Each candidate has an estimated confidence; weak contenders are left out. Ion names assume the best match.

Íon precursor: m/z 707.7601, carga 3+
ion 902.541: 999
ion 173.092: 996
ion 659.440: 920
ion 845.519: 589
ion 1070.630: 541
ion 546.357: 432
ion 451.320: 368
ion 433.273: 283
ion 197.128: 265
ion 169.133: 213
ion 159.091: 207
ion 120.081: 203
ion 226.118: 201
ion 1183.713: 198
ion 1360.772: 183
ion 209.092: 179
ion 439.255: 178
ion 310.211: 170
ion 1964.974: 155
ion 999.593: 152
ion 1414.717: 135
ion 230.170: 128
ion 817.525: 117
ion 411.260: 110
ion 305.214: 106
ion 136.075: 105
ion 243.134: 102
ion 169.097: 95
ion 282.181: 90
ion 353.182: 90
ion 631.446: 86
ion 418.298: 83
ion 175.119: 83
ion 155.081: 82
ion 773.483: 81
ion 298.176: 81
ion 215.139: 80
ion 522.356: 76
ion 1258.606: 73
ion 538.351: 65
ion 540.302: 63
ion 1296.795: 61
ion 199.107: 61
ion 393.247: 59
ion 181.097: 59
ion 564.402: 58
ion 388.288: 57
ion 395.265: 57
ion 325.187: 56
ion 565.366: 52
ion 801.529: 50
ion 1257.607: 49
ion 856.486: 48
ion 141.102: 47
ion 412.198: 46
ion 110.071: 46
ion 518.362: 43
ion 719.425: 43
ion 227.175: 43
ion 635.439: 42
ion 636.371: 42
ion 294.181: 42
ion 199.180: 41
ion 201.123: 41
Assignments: 173.092 y2 +PG, 433.273 b1 +(tmtpro)-Q, 546.357 b2 +L, 659.440 b3 +L, 845.519 b4 +W, 902.541 b5 +G, 999.593 b6 +P, 1070.630 b7 +A, 1183.713 b8 +L, 1296.795 b9 +L, 155.081 y2-H2O, 518.362 a2, 631.446 a3, 817.525 a4, 141.102 internal PA-CO, 169.097 internal PA, 169.133 internal PV-CO, 181.097 internal TP-H2O, 197.128 internal PV, 199.107 internal TP, 199.180 internal LL-CO, 215.139 internal IT, 226.118 internal GPA, 227.175 internal LL, 243.134 internal LE, 282.181 internal PAL, 298.176 internal TPV, 310.211 internal PVL, 395.265 internal PALL, 411.260 internal ITPV, 412.198 internal WGPA, 439.255 internal PVLE, 159.091 imm(W), 305.214 intact tag
Candidates:
#1 (tmtpro)-QLLWGPALLITPVLEPG (firm)
Elemental formula: C96[13C]7H166N20[15N]2O25 | Mass error: +0.7 ppm | Share of listed intensity explained: 74% | Cleavages seen: 10 of 16 | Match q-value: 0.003 | Source protein: Lysosomal alpha-glucosidase (Gaa, P70699)

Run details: Biological source: Mus musculus. Conditions of this sample: material: chondrocytes; extract: total protein (unenriched); fraction: 02. Proteolysis was carried out with trypsin. Data acquired on Orbitrap Fusion Lumos.